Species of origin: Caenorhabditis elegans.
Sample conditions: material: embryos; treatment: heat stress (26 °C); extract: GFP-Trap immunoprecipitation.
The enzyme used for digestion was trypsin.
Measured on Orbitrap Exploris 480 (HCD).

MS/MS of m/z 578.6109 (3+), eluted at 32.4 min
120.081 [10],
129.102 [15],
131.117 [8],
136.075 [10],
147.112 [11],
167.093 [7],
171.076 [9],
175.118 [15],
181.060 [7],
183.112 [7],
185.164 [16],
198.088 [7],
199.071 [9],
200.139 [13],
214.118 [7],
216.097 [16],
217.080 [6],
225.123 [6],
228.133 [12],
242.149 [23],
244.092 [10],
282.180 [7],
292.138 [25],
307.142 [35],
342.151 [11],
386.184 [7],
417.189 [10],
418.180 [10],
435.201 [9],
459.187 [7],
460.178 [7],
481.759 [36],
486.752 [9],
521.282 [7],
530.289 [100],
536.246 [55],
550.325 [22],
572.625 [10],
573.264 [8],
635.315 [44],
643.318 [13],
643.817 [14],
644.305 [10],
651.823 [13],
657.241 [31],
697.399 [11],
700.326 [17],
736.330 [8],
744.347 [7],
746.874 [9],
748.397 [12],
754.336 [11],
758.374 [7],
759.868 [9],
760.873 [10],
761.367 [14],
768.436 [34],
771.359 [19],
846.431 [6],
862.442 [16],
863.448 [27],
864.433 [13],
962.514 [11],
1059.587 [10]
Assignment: QSSEQDPH[Carbamidomethyl]AFVYIR
P(correct): 0.90
Could also be: none
Error: -3.5 ppm
Intensity explained: 39%
Backbone bonds with an ion: 8 of 13
Source protein: Vitellogenin-6 (vit-6, P18948)
Protein positions: 791-804
Taxon: Caenorhabditis elegans
Observed mass: 1732.811 Da
Order taken from the database: Q1-S2, S3-E4, Q5-D6, V11-I13
Assigned peaks:
120.081 [10] imm F,
129.102 [15] ?,
131.117 [8] ?,
136.075 [10] imm Y,
147.112 [11] ?,
167.093 [7] ?,
171.076 [9] ?,
175.118 [15] y1,
181.060 [7] ?,
183.112 [7] ?,
185.164 [16] ?,
198.088 [7] b2-H2O,
199.071 [9] b2-NH3,
200.139 [13] ?,
214.118 [7] ?,
216.097 [16] b2,
217.080 [6] ?,
225.123 [6] ?,
228.133 [12] ?,
242.149 [23] ?,
244.092 [10] ?,
282.180 [7] ?,
292.138 [25] ?,
307.142 [35] ?,
342.151 [11] ?,
386.184 [7] ?,
417.189 [10] ?,
418.180 [10] ?,
435.201 [9] ?,
459.187 [7] ?,
460.178 [7] ?,
481.759 [36] y7++,
486.752 [9] ?,
521.282 [7] ?,
530.289 [100] y8++,
536.246 [55] ?,
550.325 [22] y4,
572.625 [10] ?,
573.264 [8] ?,
635.315 [44] ?,
643.318 [13] y10-NH3++,
643.817 [14] y10-NH3++ iso1,
644.305 [10] ?,
651.823 [13] y10++,
657.241 [31] b6-H2O,
697.399 [11] y5,
700.326 [17] ?,
736.330 [8] ?,
744.347 [7] ?,
746.874 [9] ?,
748.397 [12] ?,
754.336 [11] ?,
758.374 [7] ?,
759.868 [9] y12++,
760.873 [10] ?,
761.367 [14] ?,
768.436 [34] y6,
771.359 [19] b13-H2O++,
846.431 [6] ?,
862.442 [16] ?,
863.448 [27] ?,
864.433 [13] ?,
962.514 [11] y7,
1059.587 [10] ?